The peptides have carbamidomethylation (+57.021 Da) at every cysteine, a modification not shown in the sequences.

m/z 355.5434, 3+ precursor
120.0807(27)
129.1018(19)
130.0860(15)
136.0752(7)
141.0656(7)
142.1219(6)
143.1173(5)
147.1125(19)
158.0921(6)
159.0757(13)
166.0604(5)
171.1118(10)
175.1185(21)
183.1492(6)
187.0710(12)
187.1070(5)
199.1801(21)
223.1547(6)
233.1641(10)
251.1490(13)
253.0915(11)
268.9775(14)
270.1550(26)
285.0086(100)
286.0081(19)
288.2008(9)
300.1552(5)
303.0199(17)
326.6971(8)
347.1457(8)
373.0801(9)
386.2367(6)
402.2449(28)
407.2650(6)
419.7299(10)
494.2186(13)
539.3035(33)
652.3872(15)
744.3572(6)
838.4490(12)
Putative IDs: {"LLGELHNLR": "99%"}
Molecular formula: C47H81N15O13
Calculated monoisotopic mass: 1063.6138 Da
Intensity explained: 33%
Organism: Mus musculus
Precursor neutral mass: 1063.608 Da
What each peak is:
- y1-NH3, 158.0921
- y1, 175.1185
- a2, 199.1801
- y4^2, 270.1550
- y2, 288.2008
- internal-LGE, 300.1552
- y5^2, 326.6971
- y3, 402.2449
- y7^2, 419.7299
- y4, 539.3035
- y5, 652.3872
- y7, 838.4490

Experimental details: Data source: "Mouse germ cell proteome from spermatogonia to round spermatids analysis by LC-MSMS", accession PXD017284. Species sampled: Mus musculus. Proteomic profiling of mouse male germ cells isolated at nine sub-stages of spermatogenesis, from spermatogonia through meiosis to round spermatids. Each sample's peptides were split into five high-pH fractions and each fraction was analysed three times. Experimental condition: material: male germ cells; fraction: fraction 4. Digestion of the proteins employed trypsin. Which instrument and fragmentation? Q Exactive HF and HCD.